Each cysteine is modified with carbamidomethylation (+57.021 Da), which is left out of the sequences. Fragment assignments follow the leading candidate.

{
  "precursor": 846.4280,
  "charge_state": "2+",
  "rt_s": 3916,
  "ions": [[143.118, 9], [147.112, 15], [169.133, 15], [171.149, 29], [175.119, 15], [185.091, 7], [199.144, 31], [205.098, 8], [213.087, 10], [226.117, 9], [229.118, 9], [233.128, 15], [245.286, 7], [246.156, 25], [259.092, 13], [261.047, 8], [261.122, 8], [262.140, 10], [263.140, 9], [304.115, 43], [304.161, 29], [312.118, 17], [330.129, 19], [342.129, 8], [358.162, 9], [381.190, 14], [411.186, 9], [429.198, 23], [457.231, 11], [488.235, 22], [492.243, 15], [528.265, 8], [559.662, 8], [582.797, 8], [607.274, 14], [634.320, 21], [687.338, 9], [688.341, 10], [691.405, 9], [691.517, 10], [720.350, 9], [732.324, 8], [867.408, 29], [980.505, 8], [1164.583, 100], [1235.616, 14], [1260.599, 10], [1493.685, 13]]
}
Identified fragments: y1 at 175.119, y4 at 492.243, y5 at 607.274, y6 at 720.350, y7 at 867.408, y8 at 980.505, y10 at 1164.583, y10++ at 582.797, y11 at 1235.616, y13 at 1493.685, b2 at 199.144, b4 at 457.231, b5 at 528.265, a2 at 171.149, int PS at 185.091, int VE at 229.118, int EE at 259.092, int EEA-H2O at 312.118, int EEA at 330.129, int VEE at 358.162, int VEEA at 429.198
ID: VVEEAPSIFLDSETR
Reliability: 0.99
Next best: nothing close
Elemental formula: C74H118N18O27; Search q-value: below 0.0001; From protein: Propionyl-CoA carboxylase alpha chain, mitochondrial (PCCA, A0A3Q1LYL5); Protein positions: 299-313; Observed mass: 1690.841 Da; Stretches of unproven order: P6-S7, S12-T14

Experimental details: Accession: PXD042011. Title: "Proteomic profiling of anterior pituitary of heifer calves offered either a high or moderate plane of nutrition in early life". Sample organism: Bos taurus. The study asks how an enhanced plane of nutrition in early life affects the anterior pituitary proteome of heifer calves. Calves were fed a high or moderate plane of nutrition from 3 to 21 weeks of age. Anterior pituitary tissue was then harvested for label-free proteomics. The sample: material: anterior pituitary; treatment: high plane of nutrition; time: 21 weeks of age. Proteolysis was carried out with trypsin. Tandem mass spectra were obtained on Q Exactive HF by means of HCD fragmentation.